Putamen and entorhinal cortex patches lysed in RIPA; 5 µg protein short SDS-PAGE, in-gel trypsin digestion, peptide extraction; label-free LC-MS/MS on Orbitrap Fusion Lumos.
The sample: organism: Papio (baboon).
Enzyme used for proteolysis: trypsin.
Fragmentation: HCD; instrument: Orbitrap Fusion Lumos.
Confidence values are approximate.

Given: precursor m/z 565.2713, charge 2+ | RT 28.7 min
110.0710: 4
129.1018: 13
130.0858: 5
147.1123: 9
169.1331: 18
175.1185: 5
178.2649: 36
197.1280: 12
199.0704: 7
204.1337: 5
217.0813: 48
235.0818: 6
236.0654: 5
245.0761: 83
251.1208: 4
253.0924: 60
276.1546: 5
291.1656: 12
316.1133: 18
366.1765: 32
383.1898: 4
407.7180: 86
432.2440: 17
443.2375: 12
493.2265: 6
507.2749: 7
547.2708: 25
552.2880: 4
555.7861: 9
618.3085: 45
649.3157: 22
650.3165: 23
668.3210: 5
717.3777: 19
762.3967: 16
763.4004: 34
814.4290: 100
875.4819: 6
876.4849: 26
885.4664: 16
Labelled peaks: 129.1018 [y1-H2O]; 130.0858 [y1-NH3]; 147.1123 [y1]; 169.1331 [internal-PV-CO]; 197.1280 [internal-PV]; 217.0813 [a2]; 245.0761 [b2]; 276.1546 [y2]; 316.1133 [b3]; 383.1898 [internal-PVAD]; 407.7180 [y8^2+]; 432.2440 [y4]; 443.2375 [y9^2+]; 547.2708 [y5]; 618.3085 [y6]; 717.3777 [y7]; 814.4290 [y8]; 885.4664 [y9]
Best hit: DEAPVADGVEK [very high]
Mods: none | Formula: C47H76N12O20 | Theoretical neutral mass: 1128.5299 Da | Precursor error: -1.6 ppm | Bond coverage: 8 of 10 | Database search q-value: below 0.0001 | Protein: Neuromodulin (GAP43, A0A8I5N5I7) | Observed mass: 1128.528 Da
Likely also present: DHLLGVSDSGK (2+, m/z 564.29): 204.1337 [y2]; 253.0924 [b2]; 291.1656 [y3]; 366.1765 [b3]; 493.2265 [y5]; 649.3157 [y7]; 762.3967 [y8]; 875.4819 [y9]